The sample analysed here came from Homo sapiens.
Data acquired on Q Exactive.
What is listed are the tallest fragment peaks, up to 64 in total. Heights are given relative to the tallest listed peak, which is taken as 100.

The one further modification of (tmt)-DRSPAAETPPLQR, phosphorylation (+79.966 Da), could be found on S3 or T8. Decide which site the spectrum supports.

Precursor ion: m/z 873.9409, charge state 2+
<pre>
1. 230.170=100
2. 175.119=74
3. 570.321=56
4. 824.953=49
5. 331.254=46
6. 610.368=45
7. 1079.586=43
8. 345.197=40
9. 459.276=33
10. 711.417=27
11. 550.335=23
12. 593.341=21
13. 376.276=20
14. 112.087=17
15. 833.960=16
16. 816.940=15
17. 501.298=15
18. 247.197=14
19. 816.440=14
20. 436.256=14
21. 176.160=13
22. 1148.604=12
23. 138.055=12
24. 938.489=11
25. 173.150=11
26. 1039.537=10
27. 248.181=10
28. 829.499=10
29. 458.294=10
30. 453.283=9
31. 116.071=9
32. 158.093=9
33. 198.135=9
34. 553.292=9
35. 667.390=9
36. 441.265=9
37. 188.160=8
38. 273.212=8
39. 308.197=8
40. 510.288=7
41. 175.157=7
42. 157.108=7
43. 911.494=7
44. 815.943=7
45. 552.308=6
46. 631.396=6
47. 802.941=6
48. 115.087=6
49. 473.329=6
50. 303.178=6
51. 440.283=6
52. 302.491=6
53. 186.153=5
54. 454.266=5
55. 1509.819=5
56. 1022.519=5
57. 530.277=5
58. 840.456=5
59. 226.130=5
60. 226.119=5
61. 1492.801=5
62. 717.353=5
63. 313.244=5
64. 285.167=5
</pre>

The modification is located at S3, i.e. (tmt)-DRS(ph)PAAETPPLQR. The modification must be on S3, not on T8, to fit y_6 at 711.417, y_8 at 911.494 and y_10 at 1079.586.

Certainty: confident, 99%
Annotated peaks: 175.119 y_1 +R; 303.178 y_2 +Q; 610.368 y_5 +PPL; 711.417 y_6 +T; 840.456 y_7 +E; 911.494 y_8 +A; 1079.586 y_10 +PA; 345.197 b_1 +(tmt)-D; 501.298 b_2 +R; 157.108 y_1-H2O; 158.093 y_1-NH3; 285.167 y_2-H2O; 593.341 y_5-NH3; 1148.604 y_11-H3PO4; 570.321 b_3-H3PO4; 938.489 b_7-H3PO4; 1039.537 b_8-H3PO4; 824.953 precursor-H3PO4^2; 308.197 int(PPL); 436.256 int(PPLQ); 112.087 immonium R-NH3; 230.170 whole tag